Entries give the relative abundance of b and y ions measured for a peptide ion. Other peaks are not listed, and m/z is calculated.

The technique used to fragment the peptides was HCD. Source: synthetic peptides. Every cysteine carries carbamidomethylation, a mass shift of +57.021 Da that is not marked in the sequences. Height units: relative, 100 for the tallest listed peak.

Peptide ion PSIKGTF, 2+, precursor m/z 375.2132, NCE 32
[652.366,41] = y6
[565.334,12] = y5
[483.293,8] = b5
[452.250,100] = y4
[426.271,6] = b4
[298.176,7] = b3
[292.674,6] = b6²⁺
[267.134,11] = y2
[242.150,5] = b5²⁺
[185.092,34] = b2
[166.086,71] = y1

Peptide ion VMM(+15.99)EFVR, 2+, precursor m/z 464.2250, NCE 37
[828.374,19] = y6
[697.334,74] = y5
[550.298,100] = y4
[421.256,64] = y3
[414.691,7] = y6²⁺
[274.187,19] = y2
[231.116,17] = b2
[175.119,67] = y1

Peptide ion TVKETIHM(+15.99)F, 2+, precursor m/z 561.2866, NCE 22
[921.450,43] = y7
[809.452,23] = b7
[793.355,27] = y6
[672.393,10] = b6
[664.312,11] = y5
[563.265,4] = y4
[559.309,5] = b5
[510.763,6] = y8²⁺
[478.747,41] = b8²⁺
[461.229,100] = y7²⁺
[458.261,8] = b4
[450.181,16] = y3
[405.229,6] = b7²⁺
[329.218,5] = b3
[313.122,24] = y2
[201.123,20] = b2
[166.086,1] = y1

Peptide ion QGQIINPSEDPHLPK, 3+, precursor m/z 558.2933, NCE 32
[1133.559,15] = y10
[1019.516,56] = y9
[922.463,36] = y8
[835.431,28] = y7
[706.388,18] = y6
[654.357,11] = b6
[591.361,100] = y5
[567.283,23] = y10²⁺
[540.314,10] = b5
[510.261,94] = y9²⁺
[494.309,12] = y4
[427.230,30] = b4
[357.250,14] = y3
[314.146,32] = b3
[296.184,20] = y5²⁺
[247.658,8] = y4²⁺
[244.166,70] = y2
[186.087,23] = b2
[147.113,10] = y1

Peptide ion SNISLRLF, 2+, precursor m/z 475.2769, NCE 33
[862.515,2] = y7
[748.472,46] = y6
[671.383,4] = b6
[635.388,100] = y5
[548.355,34] = y4
[435.271,9] = y3
[315.166,3] = b3
[279.170,2] = y2
[202.082,61] = b2
[166.086,5] = y1

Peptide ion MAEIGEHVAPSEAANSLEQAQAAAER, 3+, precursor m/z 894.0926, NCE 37
[1742.830,1] = y17
[1507.685,3] = b15
[1429.703,1] = y14
[1393.642,10] = b14
[1358.666,5] = y13
[1322.604,13] = b13
[1287.629,18] = y12
[1253.579,3] = b25²⁺
[1251.567,13] = b12
[1173.586,25] = y11
[1122.525,4] = b11
[1086.554,31] = y10
[1035.493,2] = b10
[973.470,100] = y9
[938.440,89] = b9
[867.403,44] = b8
[854.404,2] = b17²⁺
[844.427,72] = y8
[823.392,1] = y16²⁺
[797.862,7] = b16²⁺
[768.334,39] = b7
[754.346,3] = b15²⁺
[716.369,72] = y7
[697.324,6] = b14²⁺
[661.806,11] = b13²⁺
[645.331,54] = y6
[631.276,7] = b6
[626.287,11] = b12²⁺
[561.766,3] = b11²⁺
[517.273,52] = y5
[502.233,3] = b5
[487.239,1] = y9²⁺
[469.724,4] = b9²⁺
[446.236,43] = y4
[445.212,5] = b4
[434.205,2] = b8²⁺
[375.199,35] = y3
[332.127,39] = b3
[323.169,2] = y6²⁺
[304.162,16] = y2
[203.085,30] = b2
[175.119,47] = y1